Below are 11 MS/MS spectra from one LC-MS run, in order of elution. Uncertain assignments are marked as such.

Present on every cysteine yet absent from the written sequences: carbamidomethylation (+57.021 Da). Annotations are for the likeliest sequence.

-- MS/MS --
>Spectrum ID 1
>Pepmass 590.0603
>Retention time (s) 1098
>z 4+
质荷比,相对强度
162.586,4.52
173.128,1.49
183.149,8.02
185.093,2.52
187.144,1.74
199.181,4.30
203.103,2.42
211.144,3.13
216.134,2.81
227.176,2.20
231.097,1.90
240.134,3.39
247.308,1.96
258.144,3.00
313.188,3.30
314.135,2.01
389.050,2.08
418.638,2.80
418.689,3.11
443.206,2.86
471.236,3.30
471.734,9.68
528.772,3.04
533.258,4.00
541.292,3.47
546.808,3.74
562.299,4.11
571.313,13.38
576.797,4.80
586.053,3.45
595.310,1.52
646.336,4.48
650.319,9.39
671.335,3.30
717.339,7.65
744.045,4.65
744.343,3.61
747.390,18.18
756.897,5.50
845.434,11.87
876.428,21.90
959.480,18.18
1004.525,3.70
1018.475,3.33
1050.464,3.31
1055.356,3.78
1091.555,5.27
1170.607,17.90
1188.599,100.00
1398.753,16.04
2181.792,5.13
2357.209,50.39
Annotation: no assignments
Sequence: unidentified
Observed mass: 2356.212 Da

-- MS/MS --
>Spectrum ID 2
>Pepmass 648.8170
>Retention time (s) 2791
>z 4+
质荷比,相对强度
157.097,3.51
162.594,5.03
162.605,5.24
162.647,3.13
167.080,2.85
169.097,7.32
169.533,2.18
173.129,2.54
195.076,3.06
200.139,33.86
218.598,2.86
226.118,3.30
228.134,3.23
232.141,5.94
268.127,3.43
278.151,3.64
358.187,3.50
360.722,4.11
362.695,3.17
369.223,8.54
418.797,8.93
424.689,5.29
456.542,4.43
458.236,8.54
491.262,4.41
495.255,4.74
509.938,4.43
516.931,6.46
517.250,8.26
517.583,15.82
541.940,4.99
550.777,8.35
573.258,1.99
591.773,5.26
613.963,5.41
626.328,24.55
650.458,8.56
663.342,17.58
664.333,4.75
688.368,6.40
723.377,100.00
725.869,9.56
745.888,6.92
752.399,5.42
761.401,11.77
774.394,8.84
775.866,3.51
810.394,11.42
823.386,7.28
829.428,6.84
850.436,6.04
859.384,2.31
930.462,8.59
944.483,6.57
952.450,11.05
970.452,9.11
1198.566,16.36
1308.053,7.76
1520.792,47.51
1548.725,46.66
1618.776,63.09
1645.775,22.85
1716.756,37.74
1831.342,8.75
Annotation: no assignments
Sequence: no confident match
Observed mass: 2591.239 Da

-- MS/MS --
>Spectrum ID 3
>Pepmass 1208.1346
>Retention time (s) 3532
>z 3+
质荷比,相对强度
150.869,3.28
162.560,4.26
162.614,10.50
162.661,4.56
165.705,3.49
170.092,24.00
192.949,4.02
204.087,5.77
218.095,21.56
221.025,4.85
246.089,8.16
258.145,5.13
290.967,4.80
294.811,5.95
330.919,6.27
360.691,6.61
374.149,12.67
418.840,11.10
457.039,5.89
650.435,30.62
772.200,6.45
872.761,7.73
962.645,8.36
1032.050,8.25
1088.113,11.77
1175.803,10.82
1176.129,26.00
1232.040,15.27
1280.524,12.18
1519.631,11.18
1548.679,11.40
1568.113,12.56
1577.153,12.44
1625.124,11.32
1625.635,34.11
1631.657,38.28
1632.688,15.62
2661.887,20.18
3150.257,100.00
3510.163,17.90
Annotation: 1280.524 -> y21^2 | 1568.113 -> y26^2 | 1625.124 -> y28^2 | 246.089 -> b2 | 374.149 -> b3 | 258.145 -> y2-H2O | 3150.257 -> b28-H3PO4 | 218.095 -> a2 | 1625.635 -> y28^2 iso1
Sequence: NMQGGDDDDDEEGETGLT[+79.9663]EEEKEEEEKEVEK 35%; else NMQGGDDDDDEEGET[+79.9663]GLTEEEKEEEEKEVEK 25%
Observed mass: 3621.382 Da

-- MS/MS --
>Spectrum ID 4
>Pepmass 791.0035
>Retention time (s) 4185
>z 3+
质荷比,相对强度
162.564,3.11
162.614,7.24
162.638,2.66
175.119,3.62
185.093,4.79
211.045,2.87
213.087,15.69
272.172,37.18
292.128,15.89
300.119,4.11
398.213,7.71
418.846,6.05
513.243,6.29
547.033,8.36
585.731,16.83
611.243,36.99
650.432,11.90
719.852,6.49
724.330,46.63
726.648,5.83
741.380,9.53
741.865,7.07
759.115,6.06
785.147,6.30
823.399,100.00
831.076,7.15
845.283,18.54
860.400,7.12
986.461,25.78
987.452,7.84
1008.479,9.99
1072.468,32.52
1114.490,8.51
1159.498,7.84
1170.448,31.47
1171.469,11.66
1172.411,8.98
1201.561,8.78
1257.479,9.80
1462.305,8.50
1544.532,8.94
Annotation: 175.119 -> y1 | 272.172 -> y2 | 845.283 -> y7 | 1170.448 -> y10 | 585.731 -> y10^2 | 1257.479 -> y11 | 611.243 -> b6 | 724.330 -> b7 | 823.399 -> b8 | 986.461 -> b9 | 1201.561 -> b11 | 398.213 -> y4-H3PO4 | 513.243 -> y5-H3PO4 | 860.400 -> y8-H3PO4 | 1072.468 -> y10-H3PO4 | 1159.498 -> y11-H3PO4 | 185.093 -> int. SP | 213.087 -> int. PD | 292.128 -> int. YQ | 300.119 -> int. SPD
Sequence: TDHGAEIVYQSPDISM[+15.9949]DGS[+79.9663]PR 99%
Molecular formula: C95H148N27O40PS | Calculated monoisotopic mass: 2369.9835 Da | Error: +2.2 ppm | Observed mass: 2369.989 Da

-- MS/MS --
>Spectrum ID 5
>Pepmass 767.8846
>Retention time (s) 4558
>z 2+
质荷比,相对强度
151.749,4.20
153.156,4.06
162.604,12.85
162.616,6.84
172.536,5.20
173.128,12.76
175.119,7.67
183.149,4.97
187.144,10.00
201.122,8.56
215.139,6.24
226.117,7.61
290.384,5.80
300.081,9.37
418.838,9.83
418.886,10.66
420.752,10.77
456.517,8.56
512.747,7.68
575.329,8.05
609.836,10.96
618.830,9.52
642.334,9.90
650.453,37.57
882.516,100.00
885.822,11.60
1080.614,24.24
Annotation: 175.119 -> y1 | 882.516 -> y7 | 1080.614 -> y9 | 201.122 -> b2 | 575.329 -> y10-H3PO4^2 | 618.830 -> y11-H3PO4^2 | 173.128 -> a2
Sequence: SLSS[+79.9663]PTPIQQQLR 70%; else SLS[+79.9663]SPTPIQQQLR 5%
Observed mass: 1533.755 Da

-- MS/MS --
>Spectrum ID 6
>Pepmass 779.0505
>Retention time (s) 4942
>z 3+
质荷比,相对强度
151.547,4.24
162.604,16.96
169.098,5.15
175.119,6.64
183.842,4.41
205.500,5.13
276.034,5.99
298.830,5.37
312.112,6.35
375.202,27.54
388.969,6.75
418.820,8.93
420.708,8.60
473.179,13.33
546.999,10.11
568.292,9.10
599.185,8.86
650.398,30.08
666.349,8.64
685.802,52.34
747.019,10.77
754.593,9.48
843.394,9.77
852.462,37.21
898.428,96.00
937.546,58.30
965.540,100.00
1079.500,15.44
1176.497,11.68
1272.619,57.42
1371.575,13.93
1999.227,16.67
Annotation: 175.119 -> y1 | 898.428 -> y8 | 1176.497 -> y10 | 685.802 -> y12^2 | 852.462 -> b8 | 965.540 -> b9 | 1272.619 -> y12-H3PO4 | 666.349 -> b6-H2O | 937.546 -> a9 | 169.098 -> int. PA | 473.179 -> int. PPPT[+79.9663]
Sequence: RPSEITPALPPPT[+79.9663]PPAEDVDR 90%
Molecular formula: C99H160N27O36P | Calculated monoisotopic mass: 2334.1257 Da | Error: +1.7 ppm | Observed mass: 2334.130 Da

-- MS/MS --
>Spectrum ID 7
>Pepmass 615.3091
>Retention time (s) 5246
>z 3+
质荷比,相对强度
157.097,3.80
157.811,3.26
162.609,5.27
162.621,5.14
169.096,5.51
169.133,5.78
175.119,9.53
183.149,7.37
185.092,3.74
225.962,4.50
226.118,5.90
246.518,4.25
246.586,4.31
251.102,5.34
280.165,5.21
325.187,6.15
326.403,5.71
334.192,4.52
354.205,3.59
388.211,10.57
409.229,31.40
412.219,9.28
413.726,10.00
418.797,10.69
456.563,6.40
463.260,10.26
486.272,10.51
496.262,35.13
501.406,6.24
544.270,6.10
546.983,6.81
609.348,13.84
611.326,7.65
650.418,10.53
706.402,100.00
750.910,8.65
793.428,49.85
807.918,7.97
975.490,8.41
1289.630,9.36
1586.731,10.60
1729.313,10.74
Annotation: 175.119 -> y1 | 409.229 -> y3 | 496.262 -> y4 | 609.348 -> y5 | 706.402 -> y6 | 793.428 -> y7 | 185.092 -> b2 | 412.219 -> b4 | 388.211 -> y7-H2O^2 | 486.272 -> y9-H2O^2 | 611.326 -> y11-H3PO4^2 | 157.097 -> a2 | 226.118 -> int. PQ | 325.187 -> int. PQV
Sequence: SPQVLYS[+79.9663]PVSPLSPHR 98%
Molecular formula: C80H127N22O26P | Calculated monoisotopic mass: 1842.9029 Da | Error: +1.4 ppm | Observed mass: 1842.905 Da

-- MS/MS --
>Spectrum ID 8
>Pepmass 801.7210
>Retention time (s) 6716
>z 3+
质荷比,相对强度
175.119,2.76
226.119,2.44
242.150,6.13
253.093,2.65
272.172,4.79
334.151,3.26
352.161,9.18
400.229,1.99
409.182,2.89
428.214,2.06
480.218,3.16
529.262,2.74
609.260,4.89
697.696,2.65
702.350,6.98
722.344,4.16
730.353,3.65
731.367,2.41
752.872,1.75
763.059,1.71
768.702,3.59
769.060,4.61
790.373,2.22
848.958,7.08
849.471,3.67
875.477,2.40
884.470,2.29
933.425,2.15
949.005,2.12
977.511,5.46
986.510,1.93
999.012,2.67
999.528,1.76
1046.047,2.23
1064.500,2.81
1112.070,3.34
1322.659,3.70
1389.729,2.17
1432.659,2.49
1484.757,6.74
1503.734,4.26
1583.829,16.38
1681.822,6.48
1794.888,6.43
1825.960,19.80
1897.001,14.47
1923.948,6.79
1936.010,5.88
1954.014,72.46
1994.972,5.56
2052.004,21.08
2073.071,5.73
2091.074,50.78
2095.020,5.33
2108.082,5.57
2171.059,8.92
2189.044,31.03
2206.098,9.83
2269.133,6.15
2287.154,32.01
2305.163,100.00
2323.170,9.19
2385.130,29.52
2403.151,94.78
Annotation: 175.119 -> y1 | 400.229 -> y3 | 702.350 -> y7 | 1322.659 -> y12 | 1681.822 -> y15 | 1794.888 -> y16 | 1923.948 -> y17 | 1994.972 -> y18 | 2052.004 -> y19 | 2189.044 -> y20 | 730.353 -> y20^3 | 768.702 -> y21^3 | 352.161 -> b3 | 409.182 -> b4 | 480.218 -> b5 | 609.260 -> b6 | 722.344 -> b7 | 1484.757 -> y14-H3PO4 | 1583.829 -> y15-H3PO4 | 848.958 -> y16-H3PO4^2 | 1825.960 -> y17-H3PO4 | 1897.001 -> y18-H3PO4 | 949.005 -> y18-H3PO4^2 | 1954.014 -> y19-H3PO4 | 977.511 -> y19-H3PO4^2 | 2091.074 -> y20-H3PO4 | 2171.059 -> y20-H2O | 1046.047 -> y20-H3PO4^2 | 2206.098 -> y21-H3PO4 | 334.151 -> b3-H2O | 769.060 -> precursor-H3PO4^3 | 2403.151 -> precursor | 226.119 -> int. PQ | 253.093 -> int. DH
Sequence: VDHGAEIVMEALRLS[+79.9663]GGTSPQR 90%
Molecular formula: C97H164N31O36PS | Calculated monoisotopic mass: 2402.1414 Da | Error: -0.1 ppm | Observed mass: 2402.141 Da

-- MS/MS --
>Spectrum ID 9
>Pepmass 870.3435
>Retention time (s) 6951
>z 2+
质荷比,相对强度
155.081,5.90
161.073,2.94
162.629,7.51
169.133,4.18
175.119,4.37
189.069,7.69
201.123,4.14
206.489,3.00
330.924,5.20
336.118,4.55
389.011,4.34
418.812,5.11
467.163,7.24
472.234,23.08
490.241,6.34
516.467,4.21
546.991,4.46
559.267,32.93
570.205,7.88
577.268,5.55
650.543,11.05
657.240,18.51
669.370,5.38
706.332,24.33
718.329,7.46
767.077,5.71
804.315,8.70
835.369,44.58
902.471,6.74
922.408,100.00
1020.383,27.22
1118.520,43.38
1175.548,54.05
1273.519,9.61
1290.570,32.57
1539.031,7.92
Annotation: 175.119 -> y1 | 570.205 -> y4 | 657.240 -> y5 | 804.315 -> y6 | 1020.383 -> y8 | 1273.519 -> y11 | 189.069 -> b2 | 467.163 -> b4 | 472.234 -> y4-H3PO4 | 559.267 -> y5-H3PO4 | 706.332 -> y6-H3PO4 | 835.369 -> y7-H3PO4 | 922.408 -> y8-H3PO4 | 1118.520 -> y10-H3PO4 | 1175.548 -> y11-H3PO4 | 1290.570 -> y12-H3PO4 | 161.073 -> a2 | 155.081 -> int. GP | 336.118 -> int. YDG
Sequence: GMYDGPVSEFSPMS[+79.9663]R 85%; else GMYDGPVSEFS[+79.9663]PMSR 10%
Molecular formula: C71H107N18O27PS2 | Calculated monoisotopic mass: 1738.6732 Da | Error: -0.4 ppm | Observed mass: 1738.672 Da

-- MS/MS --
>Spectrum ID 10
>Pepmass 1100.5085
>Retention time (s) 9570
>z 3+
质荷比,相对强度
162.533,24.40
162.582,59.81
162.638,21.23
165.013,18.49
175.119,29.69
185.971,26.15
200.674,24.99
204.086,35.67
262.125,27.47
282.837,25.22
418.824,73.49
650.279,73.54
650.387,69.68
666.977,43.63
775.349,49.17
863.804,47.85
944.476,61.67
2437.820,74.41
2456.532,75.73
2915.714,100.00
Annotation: no assignments
Sequence: unassigned
Observed mass: 3298.504 Da

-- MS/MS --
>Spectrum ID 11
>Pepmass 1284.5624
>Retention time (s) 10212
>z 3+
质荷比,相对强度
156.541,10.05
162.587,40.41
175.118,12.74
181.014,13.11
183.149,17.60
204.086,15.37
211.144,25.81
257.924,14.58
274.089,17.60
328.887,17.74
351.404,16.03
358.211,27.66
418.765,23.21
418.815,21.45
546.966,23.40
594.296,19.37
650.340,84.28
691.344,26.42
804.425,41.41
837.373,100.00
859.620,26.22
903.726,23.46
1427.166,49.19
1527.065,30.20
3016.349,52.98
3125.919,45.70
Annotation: no assignments
Sequence: no reliable match
Observed mass: 3850.665 Da

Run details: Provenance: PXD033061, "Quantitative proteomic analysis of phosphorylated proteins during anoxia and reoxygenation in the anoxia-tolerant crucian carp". The material is from Carassius carassius. Brain tissue lysed, acetone-precipitated, reduced, alkylated and trypsin-digested; phosphopeptides enriched on TiO2; nano-LC C18 50 cm, 180 min gradient; Q Exactive data-dependent top-10 HCD, label-free quantitation. The proteins were cleaved with trypsin. Acquired on Q Exactive.